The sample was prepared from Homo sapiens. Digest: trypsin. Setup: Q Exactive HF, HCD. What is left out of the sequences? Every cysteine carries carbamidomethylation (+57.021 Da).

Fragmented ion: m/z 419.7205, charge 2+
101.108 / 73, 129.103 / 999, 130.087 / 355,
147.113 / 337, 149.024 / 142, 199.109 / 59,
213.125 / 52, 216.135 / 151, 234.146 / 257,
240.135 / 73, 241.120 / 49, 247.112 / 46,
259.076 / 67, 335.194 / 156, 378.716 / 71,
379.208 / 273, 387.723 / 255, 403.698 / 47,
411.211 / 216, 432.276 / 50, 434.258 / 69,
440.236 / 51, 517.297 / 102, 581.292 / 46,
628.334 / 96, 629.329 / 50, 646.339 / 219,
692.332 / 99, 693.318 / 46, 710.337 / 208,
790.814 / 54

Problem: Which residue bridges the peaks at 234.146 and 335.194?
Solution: The two peaks differ by 101.048; this matches threonine (T), residue mass 101.048.

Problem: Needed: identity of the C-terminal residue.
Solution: Residue: lysine (K).

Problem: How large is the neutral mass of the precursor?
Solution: By the relation M = (m/z − 1.00728) × 2, M is 837.426 Da.

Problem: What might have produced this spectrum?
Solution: KEM[+15.9949]VTSK
Probability correct: 99%

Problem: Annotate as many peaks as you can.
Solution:
* 147.113 = y1 +K
* 234.146 = y2 +S
* 335.194 = y3 +T
* 434.258 = y4 +V
* 581.292 = y5 +M[+15.9949]
* 710.337 = y6 +E
* 692.332 = b6
* 129.103 = y1-H2O
* 130.087 = y1-NH3
* 216.135 = y2-H2O
* 517.297 = y5-CH4SO
* 646.339 = y6-CH4SO
* 693.318 = y6-NH3
* 240.135 = b2-H2O
* 241.120 = b2-NH3
* 628.334 = b6-CH4SO
* 101.108 = a1
* 387.723 = precursor-CH4SO^2
* 411.211 = precursor-NH3^2
* 247.112 = int(M[+15.9949]V)

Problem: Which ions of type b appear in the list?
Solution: b6.

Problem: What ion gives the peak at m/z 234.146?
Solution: What appears at m/z 234.146 is y2, namely the last 2 residues (SK), charge 1+.

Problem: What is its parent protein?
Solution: EH domain-containing protein 4 (EHD4, Q9H223), residues 472 to 478.